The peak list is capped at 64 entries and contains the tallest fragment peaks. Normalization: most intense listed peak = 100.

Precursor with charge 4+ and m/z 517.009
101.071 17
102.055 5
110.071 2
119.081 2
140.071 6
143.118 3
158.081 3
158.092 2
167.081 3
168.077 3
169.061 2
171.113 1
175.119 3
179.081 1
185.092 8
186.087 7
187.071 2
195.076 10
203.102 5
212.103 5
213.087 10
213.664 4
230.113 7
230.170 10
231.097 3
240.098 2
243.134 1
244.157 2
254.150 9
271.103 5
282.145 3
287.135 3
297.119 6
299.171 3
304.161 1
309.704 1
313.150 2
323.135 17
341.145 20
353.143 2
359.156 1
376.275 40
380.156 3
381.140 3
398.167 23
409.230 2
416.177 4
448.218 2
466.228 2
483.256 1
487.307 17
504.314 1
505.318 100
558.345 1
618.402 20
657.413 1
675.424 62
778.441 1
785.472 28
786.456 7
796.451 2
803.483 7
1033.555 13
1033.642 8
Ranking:
1. [+229.1629]-AASVHTVGEDTEETPHR [90%]
PTMs: a TMT 6/10/11-plex tag on the N-terminus
Chemical formula: C83[13C]4H138N25[15N]O32
Explained intensity: 5%
Bond coverage: 4 of 16
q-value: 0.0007
Source protein: Ribonucleases P/MRP protein subunit POP1 (POP1, Q99575)
Protein positions: 449-465
Organism: Homo sapiens
Observed mass: 2064.007 Da
Assignments: imm E 102.055 | imm H 110.071 | y1-NH3 158.092 | y1 175.119 | tag ion 230.170 | y3 409.230 | b4 558.345 | b6-H2O 778.441 | b6 796.451

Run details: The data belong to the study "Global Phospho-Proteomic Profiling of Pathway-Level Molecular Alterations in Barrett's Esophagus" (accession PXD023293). Origin (species): Homo sapiens. The sample: material: esophageal biopsy; multiplexed: Barrett's esophagus, paired adjacent normal and non-Barrett's control biopsies. Proteins were cut into peptides with trypsin. Which instrument? Q Exactive HF-X. Note that fragments of known charge are reported as if singly charged.